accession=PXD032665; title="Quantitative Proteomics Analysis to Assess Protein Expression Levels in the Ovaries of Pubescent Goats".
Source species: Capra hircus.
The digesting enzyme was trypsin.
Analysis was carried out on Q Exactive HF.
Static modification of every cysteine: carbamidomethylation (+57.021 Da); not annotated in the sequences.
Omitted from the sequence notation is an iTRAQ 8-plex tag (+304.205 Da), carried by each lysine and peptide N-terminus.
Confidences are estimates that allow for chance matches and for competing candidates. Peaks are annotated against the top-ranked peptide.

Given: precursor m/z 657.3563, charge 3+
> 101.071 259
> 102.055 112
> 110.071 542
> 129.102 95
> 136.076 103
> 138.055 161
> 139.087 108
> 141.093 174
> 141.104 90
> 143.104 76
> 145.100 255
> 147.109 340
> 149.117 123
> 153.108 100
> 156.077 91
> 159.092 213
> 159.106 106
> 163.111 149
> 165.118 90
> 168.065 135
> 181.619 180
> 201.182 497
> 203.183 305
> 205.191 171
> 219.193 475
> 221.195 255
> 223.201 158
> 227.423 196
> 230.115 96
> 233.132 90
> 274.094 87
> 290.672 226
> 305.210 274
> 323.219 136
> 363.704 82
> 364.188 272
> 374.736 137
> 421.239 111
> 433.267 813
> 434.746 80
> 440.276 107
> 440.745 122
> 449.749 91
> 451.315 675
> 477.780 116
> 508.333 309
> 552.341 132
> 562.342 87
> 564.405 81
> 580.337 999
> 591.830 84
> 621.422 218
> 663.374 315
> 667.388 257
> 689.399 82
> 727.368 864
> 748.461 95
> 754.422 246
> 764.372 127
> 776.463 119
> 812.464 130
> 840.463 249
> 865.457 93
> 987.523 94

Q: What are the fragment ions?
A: [(451.315, "y1 +K"), (667.388, "y3 +SE"), (754.422, "y4 +S"), (433.267, "b1 +Q"), (580.337, "b2 +F"), (727.368, "b3 +M[Oxidation]"), (840.463, "b4 +I"), (987.523, "b5 +F"), (562.342, "y2-H2O"), (865.457, "y5-NH3"), (663.374, "b3-CH4SO"), (552.341, "a2"), (812.464, "a4"), (101.071, "imm. Q"), (102.055, "imm. E"), (305.210, "cleaved tag")]

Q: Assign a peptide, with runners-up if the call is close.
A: {"QFM[Oxidation]IFTQSSEK": "99%"}

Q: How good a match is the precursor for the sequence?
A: The calculated m/z comes out at 657.3553, for an error of +1.5 ppm.

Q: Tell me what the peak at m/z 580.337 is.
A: The identity of the m/z 580.337 peak is b2: the first 2 residues (QF), charge 1+.

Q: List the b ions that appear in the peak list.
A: b1, b2, b3, b4 and b5.

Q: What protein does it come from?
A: DCN1-like protein (A0A8C2RNE9), residues 62 to 72; number of other genes with the same peptide: 6.